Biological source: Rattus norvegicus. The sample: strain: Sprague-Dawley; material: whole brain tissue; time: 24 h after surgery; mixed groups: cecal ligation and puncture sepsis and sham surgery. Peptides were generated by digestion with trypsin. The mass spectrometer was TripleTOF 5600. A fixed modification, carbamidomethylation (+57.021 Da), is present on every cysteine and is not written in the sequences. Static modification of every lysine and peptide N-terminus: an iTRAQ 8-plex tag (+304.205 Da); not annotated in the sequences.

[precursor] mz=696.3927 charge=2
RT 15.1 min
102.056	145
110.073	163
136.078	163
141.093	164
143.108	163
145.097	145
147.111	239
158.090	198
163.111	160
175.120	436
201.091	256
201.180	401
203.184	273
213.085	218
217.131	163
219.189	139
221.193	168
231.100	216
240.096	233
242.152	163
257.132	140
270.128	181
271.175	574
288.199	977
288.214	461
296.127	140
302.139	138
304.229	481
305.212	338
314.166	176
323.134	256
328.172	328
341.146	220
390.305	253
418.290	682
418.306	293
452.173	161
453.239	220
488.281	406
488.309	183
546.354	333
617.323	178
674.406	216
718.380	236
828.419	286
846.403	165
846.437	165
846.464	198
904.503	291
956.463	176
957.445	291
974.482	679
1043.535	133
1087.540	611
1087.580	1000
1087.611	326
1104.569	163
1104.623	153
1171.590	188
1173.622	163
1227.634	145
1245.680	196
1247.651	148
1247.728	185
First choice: LQQTEAELR (near certain)
Mods: only the fixed ones | Formula: C52[13C]7H102N17[15N]O20 | Calculated monoisotopic mass: 1390.7723 Da | Precursor mass error: -1.0 ppm | Neutral mass: 1390.771 Da
What each peak is: imm E = 102.056, y1-NH3 = 158.090, y1 = 175.120, y2-NH3 = 271.175, y2 = 288.199, intact tag = 305.212, a1 = 390.305, b1 = 418.290, y4 = 488.281, b2 = 546.354, y5 = 617.323, b3 = 674.406, y6 = 718.380, y7-H2O = 828.419, y7 = 846.437, b5 = 904.503, y8-H2O = 956.463, y8-NH3 = 957.445, y8 = 974.482, b7-NH3 = 1087.540, b7 = 1104.569